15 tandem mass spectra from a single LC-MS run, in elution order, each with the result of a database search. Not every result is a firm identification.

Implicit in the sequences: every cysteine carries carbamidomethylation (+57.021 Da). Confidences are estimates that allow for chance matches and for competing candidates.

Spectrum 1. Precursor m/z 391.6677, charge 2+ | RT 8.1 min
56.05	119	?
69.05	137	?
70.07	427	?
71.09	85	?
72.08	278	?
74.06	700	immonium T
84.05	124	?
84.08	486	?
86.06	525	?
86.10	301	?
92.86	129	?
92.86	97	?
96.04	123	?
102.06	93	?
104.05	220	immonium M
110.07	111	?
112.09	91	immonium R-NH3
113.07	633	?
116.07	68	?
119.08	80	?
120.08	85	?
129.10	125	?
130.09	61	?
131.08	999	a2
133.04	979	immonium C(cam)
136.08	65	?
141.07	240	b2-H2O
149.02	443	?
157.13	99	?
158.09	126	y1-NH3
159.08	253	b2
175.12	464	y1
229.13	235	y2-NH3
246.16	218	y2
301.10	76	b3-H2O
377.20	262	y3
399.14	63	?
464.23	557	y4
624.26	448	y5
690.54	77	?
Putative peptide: GTCSMAR
Confidence: 99%
Could also be: none close
Bond coverage: 5 of 6
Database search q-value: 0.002

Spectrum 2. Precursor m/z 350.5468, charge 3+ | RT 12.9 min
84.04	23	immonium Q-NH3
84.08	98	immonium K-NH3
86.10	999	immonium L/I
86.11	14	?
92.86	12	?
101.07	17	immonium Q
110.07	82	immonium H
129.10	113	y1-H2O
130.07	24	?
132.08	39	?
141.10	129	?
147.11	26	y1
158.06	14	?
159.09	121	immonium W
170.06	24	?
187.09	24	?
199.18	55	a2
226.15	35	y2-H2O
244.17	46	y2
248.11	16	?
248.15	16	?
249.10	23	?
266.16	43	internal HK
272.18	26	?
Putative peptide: ILWQHKPK
Confidence: 80%
Could also be: anything else (confidence 20%)

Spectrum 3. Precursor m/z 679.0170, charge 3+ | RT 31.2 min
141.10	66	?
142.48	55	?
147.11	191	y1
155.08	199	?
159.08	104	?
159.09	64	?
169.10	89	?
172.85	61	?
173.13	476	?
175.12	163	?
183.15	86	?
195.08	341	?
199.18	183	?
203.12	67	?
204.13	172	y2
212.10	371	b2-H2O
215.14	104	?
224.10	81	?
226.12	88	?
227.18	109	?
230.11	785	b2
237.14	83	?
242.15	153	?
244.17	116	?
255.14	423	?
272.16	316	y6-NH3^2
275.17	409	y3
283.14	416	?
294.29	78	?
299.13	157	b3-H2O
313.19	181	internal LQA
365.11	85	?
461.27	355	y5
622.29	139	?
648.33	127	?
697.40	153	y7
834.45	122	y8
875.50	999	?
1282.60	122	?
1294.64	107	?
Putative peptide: TQSALLQAMQEHHVSVAGK
Confidence: 90%
Could also be: none close
Bond coverage: 7 of 18
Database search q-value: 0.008

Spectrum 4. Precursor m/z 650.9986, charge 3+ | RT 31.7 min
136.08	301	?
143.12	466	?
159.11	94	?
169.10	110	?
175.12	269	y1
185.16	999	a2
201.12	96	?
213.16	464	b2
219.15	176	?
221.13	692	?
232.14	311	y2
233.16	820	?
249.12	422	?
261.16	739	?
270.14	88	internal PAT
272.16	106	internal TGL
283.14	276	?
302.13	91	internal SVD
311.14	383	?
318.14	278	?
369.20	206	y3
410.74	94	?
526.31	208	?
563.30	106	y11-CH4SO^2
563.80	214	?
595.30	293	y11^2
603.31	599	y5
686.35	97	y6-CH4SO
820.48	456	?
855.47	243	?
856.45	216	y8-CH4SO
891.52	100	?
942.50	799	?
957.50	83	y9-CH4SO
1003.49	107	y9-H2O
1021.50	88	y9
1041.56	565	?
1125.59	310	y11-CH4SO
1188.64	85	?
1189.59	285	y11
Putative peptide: IVTFSVDPATGLM[Oxidation]PHHGR
Confidence: 90%
Could also be: none close
Bond coverage: 7 of 17
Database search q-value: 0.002

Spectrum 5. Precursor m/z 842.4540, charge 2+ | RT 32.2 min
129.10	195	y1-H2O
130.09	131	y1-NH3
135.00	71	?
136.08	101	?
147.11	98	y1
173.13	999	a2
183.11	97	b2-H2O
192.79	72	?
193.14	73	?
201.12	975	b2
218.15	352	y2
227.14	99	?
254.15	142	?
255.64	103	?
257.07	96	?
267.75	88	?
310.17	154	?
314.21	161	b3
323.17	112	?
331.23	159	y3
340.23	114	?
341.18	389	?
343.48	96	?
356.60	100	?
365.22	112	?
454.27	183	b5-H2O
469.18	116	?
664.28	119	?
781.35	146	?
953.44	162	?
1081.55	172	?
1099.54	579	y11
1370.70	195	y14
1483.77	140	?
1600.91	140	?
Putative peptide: SLLSALGSGHTNSQLAK
Confidence: 90%
Could also be: none close
Bond coverage: 6 of 16
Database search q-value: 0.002

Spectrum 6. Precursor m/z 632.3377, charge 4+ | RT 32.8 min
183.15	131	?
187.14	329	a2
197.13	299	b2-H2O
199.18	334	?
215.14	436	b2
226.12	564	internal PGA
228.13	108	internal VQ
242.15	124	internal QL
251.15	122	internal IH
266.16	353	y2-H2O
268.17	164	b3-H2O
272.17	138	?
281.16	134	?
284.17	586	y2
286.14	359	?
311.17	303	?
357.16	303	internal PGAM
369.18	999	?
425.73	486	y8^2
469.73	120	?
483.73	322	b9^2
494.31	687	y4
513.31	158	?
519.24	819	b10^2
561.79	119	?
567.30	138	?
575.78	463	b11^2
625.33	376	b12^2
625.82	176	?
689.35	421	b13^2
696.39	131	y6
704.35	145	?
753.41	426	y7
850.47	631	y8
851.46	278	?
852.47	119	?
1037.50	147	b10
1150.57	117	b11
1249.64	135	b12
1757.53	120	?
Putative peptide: LTAYHEGGHALVQLSVPGAMPIHK
Confidence: 90%
Could also be: none close
Bond coverage: 11 of 23
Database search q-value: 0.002

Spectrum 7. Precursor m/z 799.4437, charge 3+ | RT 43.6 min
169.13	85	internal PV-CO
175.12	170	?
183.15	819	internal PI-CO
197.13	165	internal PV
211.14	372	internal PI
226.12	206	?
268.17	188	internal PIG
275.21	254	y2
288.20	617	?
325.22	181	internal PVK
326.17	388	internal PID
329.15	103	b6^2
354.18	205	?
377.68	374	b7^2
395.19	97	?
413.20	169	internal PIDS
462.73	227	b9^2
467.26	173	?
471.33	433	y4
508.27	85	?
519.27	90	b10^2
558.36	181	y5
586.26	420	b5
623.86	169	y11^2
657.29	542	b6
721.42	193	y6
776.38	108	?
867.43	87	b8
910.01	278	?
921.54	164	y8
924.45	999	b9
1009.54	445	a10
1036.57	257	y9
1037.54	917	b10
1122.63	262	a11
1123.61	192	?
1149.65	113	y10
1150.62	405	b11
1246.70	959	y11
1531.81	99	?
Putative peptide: NRAEDAPIGLIPIDSLYSPVKK
Confidence: 99%
Could also be: none close
Bond coverage: 14 of 21
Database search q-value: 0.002

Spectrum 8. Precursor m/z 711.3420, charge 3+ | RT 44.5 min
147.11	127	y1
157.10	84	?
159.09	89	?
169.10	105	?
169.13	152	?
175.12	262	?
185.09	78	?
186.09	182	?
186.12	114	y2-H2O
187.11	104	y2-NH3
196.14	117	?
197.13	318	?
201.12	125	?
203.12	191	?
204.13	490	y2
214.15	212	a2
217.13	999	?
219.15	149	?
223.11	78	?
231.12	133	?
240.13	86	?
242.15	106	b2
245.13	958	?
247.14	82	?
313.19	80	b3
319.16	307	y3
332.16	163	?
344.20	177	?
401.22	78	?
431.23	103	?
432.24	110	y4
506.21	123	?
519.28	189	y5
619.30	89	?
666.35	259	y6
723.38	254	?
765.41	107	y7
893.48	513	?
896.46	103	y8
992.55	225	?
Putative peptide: QLANYTQM[Oxidation]GGGVMVFSLDGK
Confidence: 95%
Could also be: none close
Bond coverage: 10 of 19
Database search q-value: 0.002

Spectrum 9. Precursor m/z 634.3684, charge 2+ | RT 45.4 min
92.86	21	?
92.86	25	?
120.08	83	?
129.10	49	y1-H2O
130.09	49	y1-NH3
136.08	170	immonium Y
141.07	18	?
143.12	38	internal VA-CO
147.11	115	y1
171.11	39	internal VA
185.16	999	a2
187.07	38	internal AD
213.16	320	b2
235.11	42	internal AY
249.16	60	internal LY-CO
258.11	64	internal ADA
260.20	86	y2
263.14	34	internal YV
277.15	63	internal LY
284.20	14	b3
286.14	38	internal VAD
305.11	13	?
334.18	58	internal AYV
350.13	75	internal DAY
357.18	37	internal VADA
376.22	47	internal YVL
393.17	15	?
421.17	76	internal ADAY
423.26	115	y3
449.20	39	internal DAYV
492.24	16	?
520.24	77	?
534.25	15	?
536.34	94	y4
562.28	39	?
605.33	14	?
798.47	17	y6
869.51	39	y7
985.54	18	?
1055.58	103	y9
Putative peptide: LVADAYVLYLK
Confidence: 99%
Could also be: none close
Bond coverage: 8 of 10
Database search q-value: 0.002

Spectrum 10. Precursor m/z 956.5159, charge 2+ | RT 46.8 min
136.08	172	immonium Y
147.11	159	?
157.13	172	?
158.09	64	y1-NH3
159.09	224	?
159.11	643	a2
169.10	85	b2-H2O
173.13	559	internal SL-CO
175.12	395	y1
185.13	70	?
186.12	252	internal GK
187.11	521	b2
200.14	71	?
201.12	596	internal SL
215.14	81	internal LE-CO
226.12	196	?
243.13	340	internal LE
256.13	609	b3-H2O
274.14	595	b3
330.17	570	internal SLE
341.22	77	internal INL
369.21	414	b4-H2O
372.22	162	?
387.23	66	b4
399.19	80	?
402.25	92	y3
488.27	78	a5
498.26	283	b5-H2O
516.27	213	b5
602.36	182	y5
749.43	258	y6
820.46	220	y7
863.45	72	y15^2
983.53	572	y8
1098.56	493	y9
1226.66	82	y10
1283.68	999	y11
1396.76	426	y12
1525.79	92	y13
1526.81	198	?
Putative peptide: SVSLEIGKDYAFSINLR
Confidence: 99%
Could also be: none close
Bond coverage: 13 of 16
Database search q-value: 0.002

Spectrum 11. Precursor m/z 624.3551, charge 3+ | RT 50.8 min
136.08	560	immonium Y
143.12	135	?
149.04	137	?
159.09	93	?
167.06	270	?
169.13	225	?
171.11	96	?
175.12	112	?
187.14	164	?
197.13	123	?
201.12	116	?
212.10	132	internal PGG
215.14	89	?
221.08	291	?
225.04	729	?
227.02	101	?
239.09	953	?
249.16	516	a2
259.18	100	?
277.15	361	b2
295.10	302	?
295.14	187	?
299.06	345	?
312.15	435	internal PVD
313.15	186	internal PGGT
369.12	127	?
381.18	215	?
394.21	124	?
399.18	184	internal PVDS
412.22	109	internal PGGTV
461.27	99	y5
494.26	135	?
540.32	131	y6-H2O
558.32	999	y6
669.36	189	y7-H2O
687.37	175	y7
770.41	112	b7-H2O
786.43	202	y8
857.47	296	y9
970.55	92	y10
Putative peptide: YLLPVDSIIAVEPGGTVK
Confidence: 90%
Could also be: none close
Bond coverage: 7 of 17
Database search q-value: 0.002

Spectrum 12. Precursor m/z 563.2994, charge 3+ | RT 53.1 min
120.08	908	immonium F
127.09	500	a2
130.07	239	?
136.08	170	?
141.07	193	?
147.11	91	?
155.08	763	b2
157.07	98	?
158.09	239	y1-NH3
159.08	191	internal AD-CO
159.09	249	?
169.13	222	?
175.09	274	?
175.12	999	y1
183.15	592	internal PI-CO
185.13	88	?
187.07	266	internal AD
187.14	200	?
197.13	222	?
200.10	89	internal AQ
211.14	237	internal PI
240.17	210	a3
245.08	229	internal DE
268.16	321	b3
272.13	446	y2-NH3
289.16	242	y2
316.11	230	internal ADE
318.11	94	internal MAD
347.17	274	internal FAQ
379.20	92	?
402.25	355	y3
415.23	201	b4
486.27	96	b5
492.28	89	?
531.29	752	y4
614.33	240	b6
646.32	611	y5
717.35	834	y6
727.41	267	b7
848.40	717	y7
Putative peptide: GPIFAQLLMADEINR
Confidence: 99%
Could also be: none close
Bond coverage: 13 of 14
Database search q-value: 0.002

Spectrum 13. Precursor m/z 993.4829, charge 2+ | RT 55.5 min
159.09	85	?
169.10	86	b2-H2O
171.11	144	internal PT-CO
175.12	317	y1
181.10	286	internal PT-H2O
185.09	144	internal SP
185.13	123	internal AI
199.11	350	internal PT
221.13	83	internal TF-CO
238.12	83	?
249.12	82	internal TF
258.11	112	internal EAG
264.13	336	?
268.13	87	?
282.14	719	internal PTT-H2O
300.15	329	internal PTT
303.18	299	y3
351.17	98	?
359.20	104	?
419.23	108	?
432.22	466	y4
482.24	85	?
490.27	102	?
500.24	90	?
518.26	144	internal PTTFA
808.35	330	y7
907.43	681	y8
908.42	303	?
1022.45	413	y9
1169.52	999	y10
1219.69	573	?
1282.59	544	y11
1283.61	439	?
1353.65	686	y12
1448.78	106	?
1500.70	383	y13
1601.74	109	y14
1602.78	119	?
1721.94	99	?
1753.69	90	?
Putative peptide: VSPTTFAIFDVFNDEAGR
Confidence: 99%
Could also be: none close
Bond coverage: 11 of 17
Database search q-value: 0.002

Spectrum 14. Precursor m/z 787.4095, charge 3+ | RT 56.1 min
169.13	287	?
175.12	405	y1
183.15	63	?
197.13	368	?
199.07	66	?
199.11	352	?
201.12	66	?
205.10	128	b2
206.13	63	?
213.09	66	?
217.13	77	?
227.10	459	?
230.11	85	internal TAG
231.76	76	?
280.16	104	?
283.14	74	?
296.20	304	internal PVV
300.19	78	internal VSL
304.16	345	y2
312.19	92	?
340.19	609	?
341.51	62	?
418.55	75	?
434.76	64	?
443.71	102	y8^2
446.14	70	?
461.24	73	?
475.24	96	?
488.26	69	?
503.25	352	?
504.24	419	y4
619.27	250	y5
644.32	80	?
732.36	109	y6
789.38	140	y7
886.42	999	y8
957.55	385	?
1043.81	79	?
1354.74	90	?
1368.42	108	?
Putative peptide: FGLPVVSLVDTAGAFPGIDAEER
Confidence: 90%
Could also be: none close
Bond coverage: 8 of 22
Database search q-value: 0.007

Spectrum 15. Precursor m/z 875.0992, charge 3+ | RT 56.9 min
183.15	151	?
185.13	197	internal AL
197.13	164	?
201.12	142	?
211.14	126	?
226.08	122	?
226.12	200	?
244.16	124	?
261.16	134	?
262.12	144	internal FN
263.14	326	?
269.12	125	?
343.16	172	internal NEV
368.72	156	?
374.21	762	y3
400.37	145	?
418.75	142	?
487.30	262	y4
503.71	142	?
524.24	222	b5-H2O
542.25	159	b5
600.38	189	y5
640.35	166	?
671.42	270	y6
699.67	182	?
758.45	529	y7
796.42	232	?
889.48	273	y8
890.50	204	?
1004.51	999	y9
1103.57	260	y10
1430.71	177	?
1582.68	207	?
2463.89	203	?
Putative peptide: EAQNVAAMLTTFNEVDMSALIAQR
Confidence: 90%
Could also be: none close
Bond coverage: 9 of 23
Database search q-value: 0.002

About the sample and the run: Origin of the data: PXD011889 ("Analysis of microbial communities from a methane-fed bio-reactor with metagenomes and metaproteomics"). Sample details: organism: bioreactor microbial community (Methylocystis, Pseudoxanthomonas, Meiothermus); treatment: methane with selenate as electron acceptor. Digestion was done with trypsin. The measurements used Q Exactive Plus as the mass spectrometer and HCD for fragmentation.